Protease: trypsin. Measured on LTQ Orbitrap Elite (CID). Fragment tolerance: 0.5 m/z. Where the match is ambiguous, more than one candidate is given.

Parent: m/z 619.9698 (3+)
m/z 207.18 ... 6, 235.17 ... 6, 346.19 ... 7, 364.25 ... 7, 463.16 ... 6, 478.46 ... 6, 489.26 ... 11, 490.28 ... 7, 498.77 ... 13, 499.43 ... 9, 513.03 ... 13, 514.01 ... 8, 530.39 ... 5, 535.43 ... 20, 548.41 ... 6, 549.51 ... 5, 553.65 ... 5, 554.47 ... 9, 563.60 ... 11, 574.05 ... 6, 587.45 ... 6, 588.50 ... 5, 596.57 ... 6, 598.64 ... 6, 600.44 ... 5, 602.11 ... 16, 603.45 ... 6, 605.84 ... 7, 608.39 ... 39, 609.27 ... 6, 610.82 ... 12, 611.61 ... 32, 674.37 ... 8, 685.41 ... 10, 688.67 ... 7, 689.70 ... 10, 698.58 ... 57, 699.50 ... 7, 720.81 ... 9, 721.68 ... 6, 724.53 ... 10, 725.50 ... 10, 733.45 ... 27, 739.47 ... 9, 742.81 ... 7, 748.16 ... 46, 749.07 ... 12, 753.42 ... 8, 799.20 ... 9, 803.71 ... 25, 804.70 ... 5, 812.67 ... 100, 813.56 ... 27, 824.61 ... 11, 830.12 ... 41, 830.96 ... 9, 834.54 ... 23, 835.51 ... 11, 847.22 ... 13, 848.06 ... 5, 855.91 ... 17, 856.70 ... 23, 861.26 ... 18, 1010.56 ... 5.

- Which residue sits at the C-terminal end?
  Arginine (R)

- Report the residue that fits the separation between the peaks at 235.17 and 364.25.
  The spacing of 129.08 matches glutamate (E), whose residue mass is 129.04.

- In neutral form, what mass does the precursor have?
  1856.888 Da, i.e. (m/z − 1.00728) × 3.

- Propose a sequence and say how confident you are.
  FSEVYRELTDENISR
Estimated confidence: 0.99

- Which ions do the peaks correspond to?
  812.67 is y13++, 698.58 is y11++, 748.16 is y12++, 733.45 is y6, 803.71 is y13-H2O++, 834.54 is y7, 855.91 is y14++, 847.22 is y14-H2O++, 513.03 is b8++, 835.51 is y7 M+1, 563.60 is b9++, 489.26 is y4, 685.41 is b11++, 799.20 is b13++, 554.47 is b9-H2O++, 364.25 is b3, 346.19 is b3-H2O, 463.16 is b4, 207.18 is a2, 235.17 is b2, 600.44 is y5-H2O

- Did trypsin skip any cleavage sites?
  1, after R6.

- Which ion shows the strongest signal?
  It is y13++ at m/z 812.67: the last 13 residues (EVYRELTDENISR), charge 2+.

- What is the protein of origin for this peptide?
  ATP-dependent zinc metalloprotease FtsH (ftsH, A0A9P3YRT0), residues 37 to 51 (not unique: other genes encoding it, 2).

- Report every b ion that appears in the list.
  b2, b3, b4, b8, b9, b11 and b13.